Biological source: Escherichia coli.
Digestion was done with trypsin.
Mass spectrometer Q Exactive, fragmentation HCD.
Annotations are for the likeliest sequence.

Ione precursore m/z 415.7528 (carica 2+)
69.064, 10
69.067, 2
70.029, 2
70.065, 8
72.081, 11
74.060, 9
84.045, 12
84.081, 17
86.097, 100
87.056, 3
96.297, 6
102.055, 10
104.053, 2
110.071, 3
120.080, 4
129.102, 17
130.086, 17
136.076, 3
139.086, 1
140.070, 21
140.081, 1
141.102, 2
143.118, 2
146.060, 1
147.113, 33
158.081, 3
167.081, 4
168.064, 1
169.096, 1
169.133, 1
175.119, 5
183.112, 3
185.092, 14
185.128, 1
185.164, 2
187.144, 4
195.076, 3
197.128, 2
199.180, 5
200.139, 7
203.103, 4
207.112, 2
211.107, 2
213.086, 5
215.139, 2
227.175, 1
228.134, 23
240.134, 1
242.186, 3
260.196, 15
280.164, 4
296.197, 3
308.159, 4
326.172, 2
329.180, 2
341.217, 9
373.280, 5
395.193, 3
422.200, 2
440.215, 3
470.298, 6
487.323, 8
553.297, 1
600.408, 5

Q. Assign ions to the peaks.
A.
* 74.060 = imm T
* 84.045 = imm E-H2O
* 84.081 = imm K-NH3
* 86.097 = imm L/I
* 87.056 = imm N
* 102.055 = a1
* 129.102 = y1-H2O
* 130.086 = y1-NH3
* 147.113 = y1
* 187.144 = internal TL-CO
* 197.128 = internal TL-H2O
* 199.180 = internal LL-CO
* 200.139 = internal LN-CO
* 203.103 = a2
* 213.086 = b2-H2O
* 215.139 = internal TL
* 227.175 = internal LL
* 228.134 = internal LN
* 242.186 = y2-H2O
* 260.196 = y2
* 326.172 = b3-H2O
* 329.180 = internal TLN
* 341.217 = internal LNL
* 373.280 = y3
* 440.215 = b4-H2O
* 470.298 = y4-NH3
* 487.323 = y4
* 553.297 = b5-H2O
* 600.408 = y5

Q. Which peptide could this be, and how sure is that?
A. ETLNLLK (98%)

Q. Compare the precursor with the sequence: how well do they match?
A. Theoretical m/z 415.7527; mass error +0.2 ppm.

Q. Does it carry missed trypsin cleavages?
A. There are none.